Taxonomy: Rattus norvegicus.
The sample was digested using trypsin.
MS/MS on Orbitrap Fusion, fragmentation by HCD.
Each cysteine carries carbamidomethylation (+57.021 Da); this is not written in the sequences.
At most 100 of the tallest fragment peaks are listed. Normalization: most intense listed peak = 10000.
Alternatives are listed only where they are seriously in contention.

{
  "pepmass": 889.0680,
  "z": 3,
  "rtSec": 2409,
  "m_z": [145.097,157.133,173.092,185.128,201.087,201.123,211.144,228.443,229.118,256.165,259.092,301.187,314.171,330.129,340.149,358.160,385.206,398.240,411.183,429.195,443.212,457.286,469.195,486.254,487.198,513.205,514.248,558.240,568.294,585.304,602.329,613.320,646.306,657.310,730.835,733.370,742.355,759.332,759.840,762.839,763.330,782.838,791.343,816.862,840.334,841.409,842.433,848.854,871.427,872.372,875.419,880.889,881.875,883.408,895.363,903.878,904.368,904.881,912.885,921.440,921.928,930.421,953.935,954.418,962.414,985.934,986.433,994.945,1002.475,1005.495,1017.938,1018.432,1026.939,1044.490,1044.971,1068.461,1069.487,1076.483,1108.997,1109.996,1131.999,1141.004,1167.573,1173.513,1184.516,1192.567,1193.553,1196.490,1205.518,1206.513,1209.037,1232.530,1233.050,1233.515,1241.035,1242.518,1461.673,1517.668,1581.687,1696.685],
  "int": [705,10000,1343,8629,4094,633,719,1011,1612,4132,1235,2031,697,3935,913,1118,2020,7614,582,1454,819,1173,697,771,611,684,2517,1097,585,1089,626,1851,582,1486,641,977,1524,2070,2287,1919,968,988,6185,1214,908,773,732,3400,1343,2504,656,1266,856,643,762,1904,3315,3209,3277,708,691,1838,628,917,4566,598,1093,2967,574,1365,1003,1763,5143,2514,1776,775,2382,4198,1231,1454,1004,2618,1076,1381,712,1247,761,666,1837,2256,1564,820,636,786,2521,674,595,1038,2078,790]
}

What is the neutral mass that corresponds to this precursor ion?
2664.182 Da, calculated as (m/z − 1.00728) × 3.

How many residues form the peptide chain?
The peptide is 24 residues long.

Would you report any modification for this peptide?
Yes. On the peptide: oxidation on M18 and oxidation on M20.

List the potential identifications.
ALAEEVEVQDGPNEDGNM[Oxidation]FM[Oxidation]RPGK
Conf.: 99%

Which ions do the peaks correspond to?
mz,ion
157.133,a2
173.092,int. AE-28
185.128,b2
201.087,int. AE
201.123,int. EV-28
229.118,int. EV
256.165,b3
259.092,int. EE
301.187,y3
314.171,int. LAE
330.129,int. AEE
340.149,int. EEV-18
358.160,int. EEV
385.206,b4
429.195,int. AEEV
443.212,int. LAEE
457.286,y4
486.254,a5
514.248,b5
613.320,b6
730.835,y13-64(2+)
742.355,b7
762.839,y13(2+)
782.838,y14-17(2+)
791.343,y14(2+)
840.334,y15-17(2+)
848.854,y15(2+)
880.889,y16-64(2+)
903.878,y16-18(2+)
904.368,y16-17(2+)
912.885,y16(2+)
930.421,y17-64(2+)
962.414,y17(2+)
994.945,y18-64(2+)
1005.495,y9-64
1017.938,y18-18(2+)
1018.432,y18-17(2+)
1026.939,y18(2+)
1069.487,y9
1076.483,y19(2+)
1108.997,y20-64(2+)
1131.999,y20-18(2+)
1141.004,y20(2+)
1173.513,y21-64(2+)
1184.516,y10
1205.518,y21(2+)
1209.037,y22-64(2+)
1232.530,y22-17(2+)
1241.035,y22(2+)
1517.668,y14-64
1581.687,y14
1696.685,y15

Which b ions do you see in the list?
b2, b3, b4, b5, b6 and b7.

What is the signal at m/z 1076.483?
For m/z 1076.483, the assignment is y19(2+): the last 19 residues (VEVQDGPNEDGNMFMRPGK), charge 2+.